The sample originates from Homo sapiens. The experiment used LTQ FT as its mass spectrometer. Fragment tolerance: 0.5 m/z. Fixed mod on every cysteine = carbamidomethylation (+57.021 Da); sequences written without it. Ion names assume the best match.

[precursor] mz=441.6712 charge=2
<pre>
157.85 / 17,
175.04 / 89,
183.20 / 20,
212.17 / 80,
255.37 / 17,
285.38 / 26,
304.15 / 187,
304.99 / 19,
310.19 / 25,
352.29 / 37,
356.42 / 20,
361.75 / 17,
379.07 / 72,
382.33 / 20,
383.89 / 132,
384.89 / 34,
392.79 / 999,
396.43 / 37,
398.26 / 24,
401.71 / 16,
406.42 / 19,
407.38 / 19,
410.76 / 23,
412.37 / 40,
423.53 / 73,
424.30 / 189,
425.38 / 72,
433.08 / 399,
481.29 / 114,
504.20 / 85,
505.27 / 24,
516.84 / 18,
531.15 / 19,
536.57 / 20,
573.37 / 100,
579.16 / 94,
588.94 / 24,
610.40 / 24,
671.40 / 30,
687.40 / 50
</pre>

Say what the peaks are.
{"y1 +R": 175.04, "y2 +E": 304.15, "y4 +SP[Oxidation]": 504.20, "b2 +NP": 212.17, "b3 +S[Phospho]": 379.07, "b5 +SP[Oxidation]": 579.16, "y5-H3PO4": 573.37, "b5-H3PO4": 481.29, "p-H3PO4++": 392.79, "p-H2O++": 433.08, "y4 isotope": 505.27}

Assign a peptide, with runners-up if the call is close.
NPS[Phospho]SP[Oxidation]ER
Probability: 95%

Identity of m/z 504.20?
It is y4 at m/z 504.20: the last 4 residues (SPER), charge 1+.